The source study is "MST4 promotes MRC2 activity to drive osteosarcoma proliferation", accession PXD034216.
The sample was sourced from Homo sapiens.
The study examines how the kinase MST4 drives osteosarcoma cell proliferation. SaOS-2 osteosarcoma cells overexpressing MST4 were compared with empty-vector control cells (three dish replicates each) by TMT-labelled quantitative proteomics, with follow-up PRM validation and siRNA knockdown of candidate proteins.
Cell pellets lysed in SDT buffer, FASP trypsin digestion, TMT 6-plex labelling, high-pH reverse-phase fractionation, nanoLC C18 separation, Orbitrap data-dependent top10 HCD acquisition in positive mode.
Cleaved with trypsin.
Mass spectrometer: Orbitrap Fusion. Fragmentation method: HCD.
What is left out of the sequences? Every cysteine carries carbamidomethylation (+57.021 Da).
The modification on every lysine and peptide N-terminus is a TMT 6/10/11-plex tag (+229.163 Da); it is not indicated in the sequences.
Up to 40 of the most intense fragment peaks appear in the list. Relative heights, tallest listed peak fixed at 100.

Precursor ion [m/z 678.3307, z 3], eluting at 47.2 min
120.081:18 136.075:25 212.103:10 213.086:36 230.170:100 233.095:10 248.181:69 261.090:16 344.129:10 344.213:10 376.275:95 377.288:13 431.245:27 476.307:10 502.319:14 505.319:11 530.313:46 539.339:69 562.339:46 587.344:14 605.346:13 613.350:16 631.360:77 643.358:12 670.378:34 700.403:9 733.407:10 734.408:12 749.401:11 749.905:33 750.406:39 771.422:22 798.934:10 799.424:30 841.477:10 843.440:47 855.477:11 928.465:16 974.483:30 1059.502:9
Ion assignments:
* 230.170 = cleaved tag
* 376.275 = y1
* 631.360 = b4
* 539.339 = y2
* 843.440 = b6
* 530.313 = b3
* 213.086 = internal PD
* 670.378 = y3
* 974.483 = b7
* 799.424 = y4
* 431.245 = b2
* 136.075 = imm Y
* 928.465 = y5
* 261.090 = internal ME
* 613.350 = b4-18
* 502.319 = a3
* 344.129 = internal PDM
* 233.095 = internal ME-28
* 344.213 = b1
* 1059.502 = y6
Leading candidate: NSVTPDMMEEMYK [99%]
Modified residues: only the fixed ones
Monoisotopic mass: 2031.9721 Da
Mass error: -0.9 ppm
Explained intensity: 65%
Bonds covered: 11 of 12
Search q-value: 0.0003
Protein: Large ribosomal subunit protein uL18 (RPL5, P46777)
Taxon: Homo sapiens
Neutral mass: 2031.970 Da